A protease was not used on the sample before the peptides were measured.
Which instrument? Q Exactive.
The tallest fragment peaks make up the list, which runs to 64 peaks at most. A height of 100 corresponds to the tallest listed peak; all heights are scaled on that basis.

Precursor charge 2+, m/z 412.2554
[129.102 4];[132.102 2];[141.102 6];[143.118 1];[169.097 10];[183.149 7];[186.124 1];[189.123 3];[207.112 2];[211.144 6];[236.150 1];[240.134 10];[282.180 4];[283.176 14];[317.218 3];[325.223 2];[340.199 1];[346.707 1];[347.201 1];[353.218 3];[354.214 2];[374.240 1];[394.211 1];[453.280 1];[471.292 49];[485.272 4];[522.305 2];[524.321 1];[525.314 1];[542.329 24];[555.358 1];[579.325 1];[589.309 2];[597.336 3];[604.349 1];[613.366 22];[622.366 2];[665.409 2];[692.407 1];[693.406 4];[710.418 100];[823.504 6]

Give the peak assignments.
* 132.102 = y_1
* 189.123 = y_2
* 317.218 = y_3
* 374.240 = y_4
* 471.292 = y_5
* 236.150 = y_5^2
* 542.329 = y_6
* 613.366 = y_7
* 710.418 = y_8
* 211.144 = b_2
* 282.180 = b_3
* 353.218 = b_4
* 692.407 = b_8
* 346.707 = b_8^2
* 347.201 = y_8-17^2
* 183.149 = a_2
* 325.223 = a_4
* 823.504 = prec
* 141.102 = internal-PA-28
* 169.097 = internal-PA
* 186.124 = internal-GK
* 240.134 = internal-PAA
* 283.176 = internal-PGK
* 340.199 = internal-PGKG
* 354.214 = internal-APGK
* 394.211 = internal-PAAPG
* 522.305 = internal-PAAPGK

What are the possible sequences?
LPAAPGKGL
Chance of being right: 0.99

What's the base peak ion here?
The signal at m/z 710.418 corresponds to y_8, namely the last 8 residues (PAAPGKGL), charge 1+.

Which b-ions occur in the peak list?
b2, b3, b4 and b8.